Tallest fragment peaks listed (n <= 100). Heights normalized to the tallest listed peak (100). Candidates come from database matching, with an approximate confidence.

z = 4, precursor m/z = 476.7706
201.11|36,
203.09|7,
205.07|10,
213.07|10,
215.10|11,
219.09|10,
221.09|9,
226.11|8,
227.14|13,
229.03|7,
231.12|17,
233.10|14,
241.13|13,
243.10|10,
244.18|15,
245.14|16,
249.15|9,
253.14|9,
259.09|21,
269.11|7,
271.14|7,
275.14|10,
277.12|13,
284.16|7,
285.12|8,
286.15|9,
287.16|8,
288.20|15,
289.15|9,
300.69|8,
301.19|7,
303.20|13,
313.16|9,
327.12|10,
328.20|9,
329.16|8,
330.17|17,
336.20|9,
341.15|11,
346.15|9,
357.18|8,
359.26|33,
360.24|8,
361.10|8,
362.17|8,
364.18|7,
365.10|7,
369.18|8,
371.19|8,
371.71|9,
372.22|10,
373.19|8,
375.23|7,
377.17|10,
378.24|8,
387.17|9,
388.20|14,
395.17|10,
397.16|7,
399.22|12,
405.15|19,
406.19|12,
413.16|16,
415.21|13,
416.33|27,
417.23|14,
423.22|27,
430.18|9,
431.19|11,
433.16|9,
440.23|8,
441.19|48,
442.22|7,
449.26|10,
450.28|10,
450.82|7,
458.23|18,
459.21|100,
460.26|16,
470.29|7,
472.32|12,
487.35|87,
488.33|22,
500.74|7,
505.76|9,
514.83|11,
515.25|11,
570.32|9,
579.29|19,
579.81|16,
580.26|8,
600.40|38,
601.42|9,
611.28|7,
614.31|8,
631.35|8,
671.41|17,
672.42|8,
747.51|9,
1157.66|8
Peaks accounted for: {"y2 +RK": 303.20, "y3 +L": 416.33, "y4 +A": 487.35, "y5 +L": 600.40, "y6 +F": 747.51, "b2 +SL": 201.11, "b3 +R": 357.18, "b6 +KAD": 671.41, "b9 2+ +VEE": 515.25, "b10 +E": 1157.66, "b10 2+": 579.29, "y4-NH3": 470.29, "b8-H2O 2+": 441.19, "b6 2+ or y8 3+": 336.20, "b8 2+ or y11 3+": 450.28, "parent-H2O 4+": 472.32, "y4 iso1": 488.33, "y5 iso1": 601.42, "b6 iso1": 672.42}
Candidates, best first:
- SLRKADVEEEFLALRK [confident]
Precursor error: +0.3 ppm
Matched intensity: 29%
Bond coverage: 9 of 15
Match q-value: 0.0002
Protein: Proliferation marker protein Ki-67 (MKI67, P46013)
Observed mass: 1903.053 Da
Residues the ladder does not order: S1-L2, K4-D6, V7-E9, R15-K16

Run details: Organism: Homo sapiens. The sample: strain: HEK293A; material: cells; genotype: co-transfected NTD-RRP1B and CTD-PP1g split TurboID; treatment: biotin labeling; time: 4 h biotin labeling; extract: streptavidin affinity purification, on-bead digestion. The digest was prepared with trypsin. Acquisition: HCD on LTQ Orbitrap. MS2 resolution: low (0.5 m/z tolerance).